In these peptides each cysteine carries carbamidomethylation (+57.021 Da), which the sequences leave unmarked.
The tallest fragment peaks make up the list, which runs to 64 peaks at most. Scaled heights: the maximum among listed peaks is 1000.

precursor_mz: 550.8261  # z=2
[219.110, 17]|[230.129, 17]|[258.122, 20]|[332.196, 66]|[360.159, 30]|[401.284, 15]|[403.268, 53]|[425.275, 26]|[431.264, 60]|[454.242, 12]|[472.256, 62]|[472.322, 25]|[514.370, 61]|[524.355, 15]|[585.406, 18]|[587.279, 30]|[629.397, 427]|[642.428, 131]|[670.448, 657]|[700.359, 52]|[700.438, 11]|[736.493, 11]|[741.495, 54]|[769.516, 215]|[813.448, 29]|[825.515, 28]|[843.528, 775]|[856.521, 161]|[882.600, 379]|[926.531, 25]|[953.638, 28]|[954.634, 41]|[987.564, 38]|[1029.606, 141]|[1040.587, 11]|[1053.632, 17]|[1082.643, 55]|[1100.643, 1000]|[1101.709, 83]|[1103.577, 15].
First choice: AWK(hib)DLLIR
Confidence in the match: 0.90
Formula: C52H85N13O13 | Precursor error: -1.2 ppm | Matched intensity: 55% | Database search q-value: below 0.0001 | Protein: 2-methoxy-6-polyprenyl-1,4-benzoquinol methylase, mitochondrial (Coq5, Q9CXI0) | Protein positions: 93-100 | Observed mass: 1099.638 Da | Stretches of unproven order: none
Marked peaks:
230.13 a2
258.12 b2
401.28 y3
454.24 b3-H2O
472.26 b3
514.37 y4
587.28 b4
629.40 y5
700.36 b5
813.45 b6
825.52 y6-H2O
843.53 y6
926.53 b7
1029.61 y7
1100.64 p

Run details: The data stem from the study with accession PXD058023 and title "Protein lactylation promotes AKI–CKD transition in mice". The sample derives from Mus musculus. The protease used was trypsin. Spectra from timsTOF Pro. Fragment peaks have been charge-reduced to 1+ wherever their charge could be determined.